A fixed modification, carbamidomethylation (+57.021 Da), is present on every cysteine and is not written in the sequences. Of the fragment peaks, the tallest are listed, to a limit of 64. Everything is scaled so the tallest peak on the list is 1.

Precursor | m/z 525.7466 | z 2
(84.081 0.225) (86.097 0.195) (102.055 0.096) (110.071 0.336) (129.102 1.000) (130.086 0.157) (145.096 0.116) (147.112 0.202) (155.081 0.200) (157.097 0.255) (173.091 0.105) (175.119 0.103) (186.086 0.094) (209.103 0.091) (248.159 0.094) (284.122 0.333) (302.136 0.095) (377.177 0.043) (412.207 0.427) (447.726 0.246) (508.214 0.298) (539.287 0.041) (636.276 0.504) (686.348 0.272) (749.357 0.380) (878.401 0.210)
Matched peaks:
86.097 → immonium L/I
102.055 → immonium E
145.096 → a2
155.081 → b2-18
173.091 → b2
175.119 → y1
284.122 → b3-18
302.136 → b3
377.177 → y3
508.214 → y4
636.276 → y5
749.357 → y6
878.401 → y7
First choice: ATEIQMSDR [0.99]
Modified residues: none; Molecular formula: C41H71N13O17S; Calculated monoisotopic mass: 1049.4812 Da; Precursor mass error: -2.4 ppm; Order not shown by the fragments: A1-T2, S7-D8

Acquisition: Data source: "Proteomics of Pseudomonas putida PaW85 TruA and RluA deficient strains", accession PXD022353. Material from Pseudomonas putida KT2440 was analysed. Conditions of this sample: strain: PaW85 (KT2440 isogenic); material: whole cells; genotype: rluA deletion; medium: M9 glucose + casamino acids; time: mid-log phase. Proteolytic enzyme: trypsin. Measurements were performed with LTQ Orbitrap XL as the instrument.